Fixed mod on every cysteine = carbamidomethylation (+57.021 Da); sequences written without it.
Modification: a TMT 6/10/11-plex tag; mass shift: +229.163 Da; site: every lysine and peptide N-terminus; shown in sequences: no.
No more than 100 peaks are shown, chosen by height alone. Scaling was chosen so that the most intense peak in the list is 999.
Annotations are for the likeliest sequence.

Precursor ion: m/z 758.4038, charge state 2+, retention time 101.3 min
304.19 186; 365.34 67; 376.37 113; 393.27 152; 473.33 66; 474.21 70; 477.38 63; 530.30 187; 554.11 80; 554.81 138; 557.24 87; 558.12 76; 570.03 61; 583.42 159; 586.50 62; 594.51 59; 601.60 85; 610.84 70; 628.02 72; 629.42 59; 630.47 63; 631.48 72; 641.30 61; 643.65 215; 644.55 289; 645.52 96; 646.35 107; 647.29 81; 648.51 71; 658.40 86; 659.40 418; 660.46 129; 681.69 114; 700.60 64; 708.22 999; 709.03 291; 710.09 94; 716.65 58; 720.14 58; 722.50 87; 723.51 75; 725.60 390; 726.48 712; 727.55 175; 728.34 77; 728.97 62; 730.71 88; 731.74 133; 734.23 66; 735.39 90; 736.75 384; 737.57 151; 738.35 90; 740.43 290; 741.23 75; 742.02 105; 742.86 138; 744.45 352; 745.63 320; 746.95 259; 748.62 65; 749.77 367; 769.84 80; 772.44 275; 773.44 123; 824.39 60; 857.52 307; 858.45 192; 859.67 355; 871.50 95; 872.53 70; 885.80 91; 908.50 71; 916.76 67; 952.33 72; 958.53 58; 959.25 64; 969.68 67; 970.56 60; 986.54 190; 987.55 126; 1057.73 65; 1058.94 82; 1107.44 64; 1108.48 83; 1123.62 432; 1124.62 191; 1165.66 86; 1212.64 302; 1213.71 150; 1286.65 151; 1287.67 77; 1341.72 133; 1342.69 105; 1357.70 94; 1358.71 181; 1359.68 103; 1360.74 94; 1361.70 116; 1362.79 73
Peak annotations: 304.19 y2 +ER, 744.45 y6, 857.52 y7 +L, 986.54 y8 +E, 1123.62 y9 +H, 393.27 b1 +Y, 530.30 b2 +H, 659.40 b3 +E, 772.44 b4 +L, 970.56 b6 +PT, 1212.64 b8 +LE, 1341.72 b9 +E, 629.42 y5-H2O, 641.30 b3-H2O, 365.34 a1, 631.48 a3, 749.77 prec-H2O²⁺, 660.46 b3 iso1, 773.44 b4 iso1, 858.45 y7 iso1, 987.55 y8 iso1, 1124.62 y9 iso1, 1213.71 b8 iso1, 1342.69 b9 iso1
Interpretation: YHELPTLEER (99%)
Intensity explained: 31% | Bond coverage: 7 of 9 | Species: Homo sapiens | Neutral mass: 1514.793 Da | Stretches of unproven order: P5-T6, L7-E8

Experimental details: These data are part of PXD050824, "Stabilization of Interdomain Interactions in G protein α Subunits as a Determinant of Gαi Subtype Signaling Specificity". The analysed material came from Homo sapiens. Peptides were generated by digestion with trypsin. Recorded with CID fragmentation (instrument: Orbitrap Fusion). Fragment masses are of low resolution, good to about 0.5 m/z.